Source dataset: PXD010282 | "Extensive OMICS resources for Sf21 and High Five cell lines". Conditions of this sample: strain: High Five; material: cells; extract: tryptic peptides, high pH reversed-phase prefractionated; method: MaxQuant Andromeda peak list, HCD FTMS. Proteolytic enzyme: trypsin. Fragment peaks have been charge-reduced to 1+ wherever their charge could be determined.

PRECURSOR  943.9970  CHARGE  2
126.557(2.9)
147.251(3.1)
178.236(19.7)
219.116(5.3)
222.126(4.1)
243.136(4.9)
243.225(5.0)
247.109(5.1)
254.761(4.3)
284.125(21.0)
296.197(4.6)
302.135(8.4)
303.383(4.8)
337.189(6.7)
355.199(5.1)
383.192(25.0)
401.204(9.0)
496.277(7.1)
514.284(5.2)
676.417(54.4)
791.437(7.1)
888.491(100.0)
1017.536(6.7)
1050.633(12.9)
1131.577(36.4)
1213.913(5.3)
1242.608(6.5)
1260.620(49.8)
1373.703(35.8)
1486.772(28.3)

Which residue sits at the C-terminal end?
Arginine, symbol R.

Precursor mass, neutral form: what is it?
Neutral mass: 1885.979 Da; formula: (m/z − 1.00728) × 2.

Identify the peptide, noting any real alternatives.
EATVLLENEPN(deam)GAFLIR, probability 98%

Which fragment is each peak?
676.417 -> y6, 791.437 -> y7 +N(deam), 888.491 -> y8 +P, 1017.536 -> y9 +E, 1131.577 -> y10 +N, 1260.620 -> y11 +E, 1373.703 -> y12 +L, 1486.772 -> y13 +L, 302.135 -> b3 +EAT, 401.204 -> b4 +V, 514.284 -> b5 +L, 1242.608 -> y11-H2O, 284.125 -> b3-H2O, 383.192 -> b4-H2O, 496.277 -> b5-H2O, 243.136 -> int LE